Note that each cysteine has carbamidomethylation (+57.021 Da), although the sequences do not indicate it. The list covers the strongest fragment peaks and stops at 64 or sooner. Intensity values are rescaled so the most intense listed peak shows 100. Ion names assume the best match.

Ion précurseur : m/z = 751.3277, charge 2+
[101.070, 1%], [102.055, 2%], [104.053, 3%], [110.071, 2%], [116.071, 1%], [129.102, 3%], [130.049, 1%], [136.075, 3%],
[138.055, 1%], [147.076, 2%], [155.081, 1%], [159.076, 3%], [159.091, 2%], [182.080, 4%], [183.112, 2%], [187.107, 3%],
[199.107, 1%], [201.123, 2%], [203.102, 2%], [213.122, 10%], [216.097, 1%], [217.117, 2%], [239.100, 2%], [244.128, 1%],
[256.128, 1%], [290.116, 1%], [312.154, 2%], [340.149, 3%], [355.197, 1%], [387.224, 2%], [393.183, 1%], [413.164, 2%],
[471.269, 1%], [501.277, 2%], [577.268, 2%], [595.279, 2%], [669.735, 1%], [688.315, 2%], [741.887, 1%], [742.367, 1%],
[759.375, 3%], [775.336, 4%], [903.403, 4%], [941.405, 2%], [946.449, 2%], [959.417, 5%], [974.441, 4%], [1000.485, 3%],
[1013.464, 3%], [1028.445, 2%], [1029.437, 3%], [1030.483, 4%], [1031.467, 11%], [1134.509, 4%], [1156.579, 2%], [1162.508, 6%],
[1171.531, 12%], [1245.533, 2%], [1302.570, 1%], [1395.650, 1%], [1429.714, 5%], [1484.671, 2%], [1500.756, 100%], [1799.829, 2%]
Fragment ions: 182.080 is y(1) +Y; 239.100 is y(2) +G; 340.149 is y(3) +T; 290.116 is b(3) +MGT; 688.315 is b(7); 903.403 is b(9) +SQ; 974.441 is b(10) +A; 1031.467 is b(11) +G; 1162.508 is b(12) +M; 1013.464 is b(11)-H2O; 1245.533 is b(13)-H2O; 1302.570 is b(14)-H2O; 946.449 is a(10); 1134.509 is a(12); 101.070 is Imm-Q; 104.053 is Imm-M; 136.075 is Imm-Y
Peptide call: MGTNRGASQAGMTGY (0.99)
Molecular formula: C59H96N20O22S2
Theoretical neutral mass: 1500.6449 Da
Error: -2.7 ppm
Cleavages seen: 8 of 14
Protein: Transgelin-2 (Tagln2, Q9WVA4)
Protein positions: 178-192
Taxon: Mus musculus
Neutral mass: 1500.641 Da

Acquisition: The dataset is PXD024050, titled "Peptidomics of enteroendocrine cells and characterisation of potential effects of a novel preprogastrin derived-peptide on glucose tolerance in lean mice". Species of origin: Mus musculus. Digestion: none; peptides measured without protease treatment. These spectra were measured on Q Exactive.